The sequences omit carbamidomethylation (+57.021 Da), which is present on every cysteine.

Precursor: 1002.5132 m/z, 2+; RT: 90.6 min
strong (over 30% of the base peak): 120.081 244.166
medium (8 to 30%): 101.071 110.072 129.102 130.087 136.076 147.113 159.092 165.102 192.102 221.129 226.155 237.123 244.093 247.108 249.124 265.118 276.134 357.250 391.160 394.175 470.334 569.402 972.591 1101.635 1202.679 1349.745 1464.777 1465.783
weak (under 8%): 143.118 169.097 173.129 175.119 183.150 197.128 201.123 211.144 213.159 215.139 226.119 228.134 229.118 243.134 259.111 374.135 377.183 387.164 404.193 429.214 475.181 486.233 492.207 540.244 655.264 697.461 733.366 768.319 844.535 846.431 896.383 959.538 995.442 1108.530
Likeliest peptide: YTFQDFTEQFQVLLPK
Reliability: 99%
PTMs: none; Formula: C96H138N20O27; Precursor mass error: +3.9 ppm; Share of listed intensity explained: 79%; Precursor neutral mass: 2003.012 Da; Order taken from the database: Y1-T2, F3-Q4
Interpreted peaks: 101.071 imm Q | 120.081 imm F | 129.102 y1-H2O | 130.087 y1-NH3 | 136.076 imm Y | 147.113 y1 | 183.150 int LP-CO | 211.144 int LP | 213.159 int VL | 221.129 int TF-CO | 226.155 y2-H2O | 228.134 int QV | 237.123 a2 | 244.093 int QD | 244.166 y2 | 247.108 b2-H2O | 249.124 int TF | 265.118 b2 | 276.134 int FQ | 357.250 y3 | 377.183 int TFQ | 391.160 int FQD | 394.175 b3-H2O | 404.193 int QFQ | 470.334 y4 | 492.207 int TFQD | 540.244 b4 | 569.402 y5 | 697.461 y6 | 844.535 y7 | 972.591 y8 | 1101.635 y9 | 1202.679 y10 | 1349.745 y11 | 1464.777 y12 | 1465.783 y12 13C

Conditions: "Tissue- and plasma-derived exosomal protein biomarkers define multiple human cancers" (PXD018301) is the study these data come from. The study's record names Homo sapiens and Mus musculus. Recorded for this sample: strain: 4T1 (breast cancer cell line); material: exosomes from cell culture supernatant; extract: sequential ultracentrifugation, tryptic digest. Protease: trypsin. Fragmentation: HCD.